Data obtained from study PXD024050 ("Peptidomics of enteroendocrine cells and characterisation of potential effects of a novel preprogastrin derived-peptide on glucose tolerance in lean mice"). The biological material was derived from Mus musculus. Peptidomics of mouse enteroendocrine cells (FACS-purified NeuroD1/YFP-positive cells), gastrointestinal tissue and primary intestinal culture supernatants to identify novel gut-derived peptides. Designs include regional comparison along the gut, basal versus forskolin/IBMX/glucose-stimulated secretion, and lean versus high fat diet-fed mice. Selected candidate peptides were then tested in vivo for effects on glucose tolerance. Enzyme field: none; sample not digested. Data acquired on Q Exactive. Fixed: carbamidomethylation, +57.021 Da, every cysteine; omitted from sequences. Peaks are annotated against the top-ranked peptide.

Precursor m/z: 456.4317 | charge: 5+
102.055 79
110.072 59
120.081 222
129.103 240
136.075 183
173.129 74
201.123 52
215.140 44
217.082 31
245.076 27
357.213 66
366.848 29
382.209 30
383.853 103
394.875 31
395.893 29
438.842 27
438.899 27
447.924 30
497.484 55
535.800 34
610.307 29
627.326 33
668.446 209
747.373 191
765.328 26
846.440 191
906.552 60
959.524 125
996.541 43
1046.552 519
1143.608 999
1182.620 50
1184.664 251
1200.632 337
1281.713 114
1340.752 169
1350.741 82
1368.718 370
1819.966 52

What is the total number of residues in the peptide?
19 residues in total.

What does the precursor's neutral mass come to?
Take the m/z, subtract 1.00728, multiply what remains by 5, and you get 2277.122 Da.

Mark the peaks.
E immonium = 102.06; H immonium = 110.07; F immonium = 120.08; Y immonium = 136.08; internal SI-CO = 173.13; internal SI = 201.12; b2 = 215.14; internal DE-CO = 217.08; internal DE = 245.08; b6++ = 382.21; y4 = 610.31; y11-H2O++ = 627.33; y5 = 747.37; y6 = 846.44; y7 = 959.52; y8 = 1046.55; y9 = 1143.61; y10-H2O = 1182.62; y10 = 1200.63

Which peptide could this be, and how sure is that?
ITKQEYDEAGPSIVHRKCF
How sure: almost certain, 99%
Other candidates: none

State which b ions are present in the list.
b2 and b6.

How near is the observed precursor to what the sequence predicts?
Calc. m/z 456.4315, error +0.4 ppm.

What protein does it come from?
Actin, alpha skeletal muscle (Acta1, P68134), residues 359 to 377.

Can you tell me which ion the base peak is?
Ion: y9. m/z: 1143.608. Corresponds to the last 9 residues (PSIVHRKCF), charge 1+.